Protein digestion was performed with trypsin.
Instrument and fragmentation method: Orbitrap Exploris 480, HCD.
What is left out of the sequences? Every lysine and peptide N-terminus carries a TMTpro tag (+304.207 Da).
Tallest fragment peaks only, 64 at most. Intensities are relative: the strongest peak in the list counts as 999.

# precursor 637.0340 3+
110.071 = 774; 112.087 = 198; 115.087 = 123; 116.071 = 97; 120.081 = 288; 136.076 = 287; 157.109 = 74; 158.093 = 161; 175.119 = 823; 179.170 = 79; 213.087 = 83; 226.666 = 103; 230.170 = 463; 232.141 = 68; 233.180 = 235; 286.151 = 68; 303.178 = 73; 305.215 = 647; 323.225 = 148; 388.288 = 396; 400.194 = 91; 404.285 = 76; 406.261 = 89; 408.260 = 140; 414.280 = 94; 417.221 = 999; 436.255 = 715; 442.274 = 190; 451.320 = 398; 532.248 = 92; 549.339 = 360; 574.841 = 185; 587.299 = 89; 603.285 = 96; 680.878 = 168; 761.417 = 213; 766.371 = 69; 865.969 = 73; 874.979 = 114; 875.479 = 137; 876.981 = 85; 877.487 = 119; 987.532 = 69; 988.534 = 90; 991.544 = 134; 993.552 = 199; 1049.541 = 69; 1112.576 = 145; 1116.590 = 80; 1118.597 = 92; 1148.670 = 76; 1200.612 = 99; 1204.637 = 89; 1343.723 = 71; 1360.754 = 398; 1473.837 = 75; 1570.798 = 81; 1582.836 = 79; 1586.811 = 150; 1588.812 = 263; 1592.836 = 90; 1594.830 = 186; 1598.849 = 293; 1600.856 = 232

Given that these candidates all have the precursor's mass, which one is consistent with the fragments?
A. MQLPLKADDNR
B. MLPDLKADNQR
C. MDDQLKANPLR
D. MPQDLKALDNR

B: MLPDLKADNQR. How many b and y ions does each candidate match? 3 for A, 13 for B, 3 for C and 3 for D.

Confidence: 0.99
What each peak is: imm R-NH3 = 112.09, y1-H2O = 157.11, y1-NH3 = 158.09, y1 = 175.12, y2-NH3 = 286.15, y2 = 303.18, intact tag = 305.22, y3-NH3 = 400.19, a1 = 408.26, y3 = 417.22, b1 = 436.26, y4 = 532.25, b2 = 549.34, y7²⁺ = 574.84, y5 = 603.29, y9²⁺ = 680.88, b4 = 761.42, y7 = 1148.67, y9-NH3 = 1343.72, y9 = 1360.75, y10 = 1473.84